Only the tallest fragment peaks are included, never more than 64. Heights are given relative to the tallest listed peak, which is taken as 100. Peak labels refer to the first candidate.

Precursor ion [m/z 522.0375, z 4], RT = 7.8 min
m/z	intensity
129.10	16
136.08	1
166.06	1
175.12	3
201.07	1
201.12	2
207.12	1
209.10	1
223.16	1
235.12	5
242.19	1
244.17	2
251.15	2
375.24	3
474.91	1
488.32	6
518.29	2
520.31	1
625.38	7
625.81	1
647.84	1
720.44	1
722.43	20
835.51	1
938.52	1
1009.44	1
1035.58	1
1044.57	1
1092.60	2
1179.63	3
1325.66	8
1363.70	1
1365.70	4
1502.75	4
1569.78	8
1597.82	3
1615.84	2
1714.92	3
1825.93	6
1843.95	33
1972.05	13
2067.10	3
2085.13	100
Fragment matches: 175.12 [y1], 375.24 [y3], 488.32 [y4], 625.38 [y5], 722.43 [y6], 835.51 [y7], 938.52 [y8], 1035.58 [y9], 518.29 [y9(2+)], 1092.60 [y10], 1179.63 [y11], 647.84 [y12(2+)], 1365.70 [y13], 1502.75 [y14], 1615.84 [y15], 1714.92 [y16], 1843.95 [y17], 1972.05 [y18], 242.19 [b2], 720.44 [b6], 625.81 [b12(2+)], 1363.70 [b13], 1597.82 [b15], 1825.93 [y17-18], 2085.13 [precursor], 201.07 [int. PC], 201.12 [int. LS], 207.12 [int. PH-28], 209.10 [int. HA], 223.16 [int. LH-28], 235.12 [int. PH], 251.15 [int. LH]
Likeliest peptide: LKEVLHADSGPCLPHLLSR
Confidence: 0.99
PTMs: none
Elemental formula: C92H153N27O26S
Error: +0.4 ppm
Intensity explained: 84%
Backbone bonds with an ion: 17 of 18
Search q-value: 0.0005

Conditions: Proteins were digested with trypsin. Instrument for these spectra: Q Exactive.